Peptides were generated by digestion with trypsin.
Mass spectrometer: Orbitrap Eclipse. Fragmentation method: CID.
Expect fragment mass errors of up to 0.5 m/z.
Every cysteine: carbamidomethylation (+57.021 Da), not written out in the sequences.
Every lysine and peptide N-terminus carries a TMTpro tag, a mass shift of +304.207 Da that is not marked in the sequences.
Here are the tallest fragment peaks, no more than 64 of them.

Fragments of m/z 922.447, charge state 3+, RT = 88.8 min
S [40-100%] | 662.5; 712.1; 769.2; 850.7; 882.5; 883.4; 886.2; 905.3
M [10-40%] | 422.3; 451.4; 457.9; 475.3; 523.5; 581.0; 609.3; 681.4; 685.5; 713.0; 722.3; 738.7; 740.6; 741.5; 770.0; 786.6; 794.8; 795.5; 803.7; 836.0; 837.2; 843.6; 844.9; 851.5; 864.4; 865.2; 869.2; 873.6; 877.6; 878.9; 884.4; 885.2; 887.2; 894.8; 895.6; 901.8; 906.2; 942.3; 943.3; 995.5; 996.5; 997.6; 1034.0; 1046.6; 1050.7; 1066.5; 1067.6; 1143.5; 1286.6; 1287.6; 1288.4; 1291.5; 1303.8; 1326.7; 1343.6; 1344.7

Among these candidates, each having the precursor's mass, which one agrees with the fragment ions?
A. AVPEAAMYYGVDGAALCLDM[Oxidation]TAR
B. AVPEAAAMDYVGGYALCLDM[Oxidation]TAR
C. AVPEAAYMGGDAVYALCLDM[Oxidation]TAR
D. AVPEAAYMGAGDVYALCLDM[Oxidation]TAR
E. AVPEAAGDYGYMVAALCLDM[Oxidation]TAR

AVPEAAAMDYVGGYALCLDM[Oxidation]TAR, choice B.

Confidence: 99%
Peak annotations:
y(5)	609.3
y(6)	722.3
y(7)	882.5
y(8)	995.5
y(9)	1066.5
y(11)	1286.6
y(12)	1343.6
y(14)(2+)	803.7
b(2)	475.3
b(6)	843.6
b(11)(2+)	712.1
b(12)(2+)	740.6
b(13)(2+)	769.2
b(14)(2+)	850.7
b(15)(2+)	886.2
y(7)-H2O	864.4
y(7) 13C	883.4
y(8) 13C	996.5
y(9) 13C	1067.6
y(12) 13C	1344.7